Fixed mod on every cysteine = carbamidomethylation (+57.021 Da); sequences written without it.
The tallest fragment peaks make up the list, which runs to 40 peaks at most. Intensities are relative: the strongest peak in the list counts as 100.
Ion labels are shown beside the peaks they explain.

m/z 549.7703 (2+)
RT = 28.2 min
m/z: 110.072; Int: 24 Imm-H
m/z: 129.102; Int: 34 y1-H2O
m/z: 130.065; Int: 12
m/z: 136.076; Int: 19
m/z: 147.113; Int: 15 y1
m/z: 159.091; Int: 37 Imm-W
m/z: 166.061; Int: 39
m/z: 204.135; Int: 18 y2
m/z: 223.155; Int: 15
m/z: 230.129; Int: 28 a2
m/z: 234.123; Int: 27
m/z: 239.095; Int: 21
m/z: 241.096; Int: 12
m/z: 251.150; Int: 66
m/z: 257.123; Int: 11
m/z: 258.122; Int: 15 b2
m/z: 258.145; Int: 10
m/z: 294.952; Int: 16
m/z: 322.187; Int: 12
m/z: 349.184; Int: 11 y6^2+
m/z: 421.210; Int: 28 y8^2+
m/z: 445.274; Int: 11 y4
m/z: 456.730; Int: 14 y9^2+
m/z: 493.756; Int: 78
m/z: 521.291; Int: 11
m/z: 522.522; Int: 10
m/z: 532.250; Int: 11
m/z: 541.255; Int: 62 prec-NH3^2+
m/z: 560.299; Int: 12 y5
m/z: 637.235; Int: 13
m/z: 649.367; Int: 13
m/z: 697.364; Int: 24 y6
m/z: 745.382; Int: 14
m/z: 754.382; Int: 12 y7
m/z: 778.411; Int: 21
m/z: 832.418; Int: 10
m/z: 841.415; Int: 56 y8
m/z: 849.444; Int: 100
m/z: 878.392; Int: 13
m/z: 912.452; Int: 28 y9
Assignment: WASGHDLQGK, almost certain, 99%
PTMs: none | Theoretical neutral mass: 1097.5254 Da | Error: +0.6 ppm | Matched intensity: 44% | Protein: NADH dehydrogenase [ubiquinone] 1 alpha subcomplex subunit 7 (NDUFA7, O95182) | Taxon: Homo sapiens | Neutral mass: 1097.526 Da | Order not shown by the fragments: L7-Q8

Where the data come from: The sample was prepared from Homo sapiens. Dissociation method: HCD.